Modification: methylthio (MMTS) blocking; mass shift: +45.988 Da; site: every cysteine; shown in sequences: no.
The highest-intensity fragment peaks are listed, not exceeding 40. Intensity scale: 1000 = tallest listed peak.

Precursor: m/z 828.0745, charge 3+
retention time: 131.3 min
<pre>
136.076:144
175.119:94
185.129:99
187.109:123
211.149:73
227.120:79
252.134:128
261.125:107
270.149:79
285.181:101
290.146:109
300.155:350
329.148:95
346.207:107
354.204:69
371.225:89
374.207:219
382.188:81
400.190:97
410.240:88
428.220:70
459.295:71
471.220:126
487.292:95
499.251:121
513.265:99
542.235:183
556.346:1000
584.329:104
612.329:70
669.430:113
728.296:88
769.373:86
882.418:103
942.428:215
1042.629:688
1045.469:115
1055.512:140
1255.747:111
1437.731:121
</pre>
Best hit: LPEEDGIQYPATLLLTADHDDR [very likely]
PTMs: none
Elemental formula: C108H168N28O39
Intensity explained: 20%
Bond coverage: 8 of 21
Precursor neutral mass: 2481.202 Da
Peak labels: {"y1 +R": 175.12, "y2 +D": 290.15, "y4 +HD": 542.24, "y6 +AD": 728.30, "y8 +LT": 942.43, "y9 +L": 1055.51, "y13": 1437.73, "b8": 882.42, "immonium Y": 136.08}

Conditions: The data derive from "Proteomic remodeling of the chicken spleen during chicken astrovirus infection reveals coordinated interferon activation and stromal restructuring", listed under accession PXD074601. The sample was prepared from Gallus gallus. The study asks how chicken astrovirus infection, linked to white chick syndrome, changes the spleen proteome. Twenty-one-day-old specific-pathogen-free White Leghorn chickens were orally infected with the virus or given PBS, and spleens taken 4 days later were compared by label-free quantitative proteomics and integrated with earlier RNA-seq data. Conditions of this sample: strain: specific-pathogen-free White Leghorn; material: spleen; time: 4 days post-infection. Proteins were subjected to digestion with trypsin. The instrument in this experiment was Q Exactive.